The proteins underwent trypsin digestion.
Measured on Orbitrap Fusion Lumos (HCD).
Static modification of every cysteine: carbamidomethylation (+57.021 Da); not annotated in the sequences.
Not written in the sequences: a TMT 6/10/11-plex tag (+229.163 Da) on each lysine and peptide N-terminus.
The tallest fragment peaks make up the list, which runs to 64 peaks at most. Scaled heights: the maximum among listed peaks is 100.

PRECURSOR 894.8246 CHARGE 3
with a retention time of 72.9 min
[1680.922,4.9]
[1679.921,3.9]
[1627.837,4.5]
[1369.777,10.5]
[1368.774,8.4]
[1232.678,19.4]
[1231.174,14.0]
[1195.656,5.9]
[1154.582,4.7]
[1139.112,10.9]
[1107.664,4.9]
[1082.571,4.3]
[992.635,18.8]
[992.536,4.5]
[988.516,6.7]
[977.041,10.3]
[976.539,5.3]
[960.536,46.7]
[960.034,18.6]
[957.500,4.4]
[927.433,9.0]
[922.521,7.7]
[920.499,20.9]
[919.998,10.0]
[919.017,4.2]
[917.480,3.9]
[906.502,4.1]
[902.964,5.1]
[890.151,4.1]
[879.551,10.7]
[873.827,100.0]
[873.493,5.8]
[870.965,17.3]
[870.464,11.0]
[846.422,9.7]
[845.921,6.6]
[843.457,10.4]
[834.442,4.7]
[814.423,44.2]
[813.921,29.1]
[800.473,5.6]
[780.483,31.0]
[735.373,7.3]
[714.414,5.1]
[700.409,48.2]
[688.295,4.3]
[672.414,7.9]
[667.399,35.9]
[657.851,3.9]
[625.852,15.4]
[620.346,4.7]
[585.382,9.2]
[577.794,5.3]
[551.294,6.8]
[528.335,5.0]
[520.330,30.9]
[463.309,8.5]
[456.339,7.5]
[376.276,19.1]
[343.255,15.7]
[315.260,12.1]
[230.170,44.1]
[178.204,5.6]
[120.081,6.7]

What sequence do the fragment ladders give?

A neutral mass of 2681.452 Da follows from the precursor at m/z 894.8246 with charge 3+.

y ladder as read from the C-terminus, with water plus a proton (19.018) as the base:
y1 376.276: +357.258 = K(+229.16)
y2 463.309: +87.033 = S
y3 520.330: +57.021 = G
y4 667.399: +147.069 = F
y5 780.483: +113.084 = L/I
y6 879.551: +99.068 = V
y7 992.635: +113.084 = L/I
y8 1107.664: +115.029 = D
y10 1368.774: +261.110 = a gap that fits F + N (order open)
y ion 1679.921: +311.147 = a gap that this step does not resolve
MH+ minus the last y ion: 1002.54 = a gap that this step does not resolve

b series, N-terminal residue first, counted from a proton (1.007):
b1 343.255: +342.248 = L/I with the terminal +229.16
b2 456.339: +113.084 = L/I
b3 585.382: +129.043 = E
b4 700.409: +115.027 = D

The complement of y 1679.921 lies 303.14 from b 700.409: a gap that fits M(+15.99) + R (order open)

What the steps support is LLED{303.14}{311.147}{261.110}DLVLFGSK; they leave the rest open. L is written for L/I.

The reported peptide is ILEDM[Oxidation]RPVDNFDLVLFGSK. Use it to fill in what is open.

303.14: M[Oxidation]R, 303.137 by calculation
311.147: PVD, 311.148 by calculation
261.110: NF, 261.111 by calculation
The peptide's calculated mass is 2681.450 Da.

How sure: 0.99
Ions assigned:
120.08,Imm-F
230.17,tag ion
315.26,a1+
343.26,b1+
376.28,y1+
456.34,b2+
463.31,y2+
520.33,y3+
585.38,b3+
657.85,b9++
667.40,y4+
672.41,a4+
688.30,internal-PVDNFD
700.41,b4+
780.48,y5+
845.92,b12++
846.42,b12++ isotope
873.49,prec-CH4SO+++
879.55,y6+
992.64,y7+
1107.66,y8+
1368.77,y10+
1369.78,y10+ isotope
1679.92,y13+
1680.92,y13+ isotope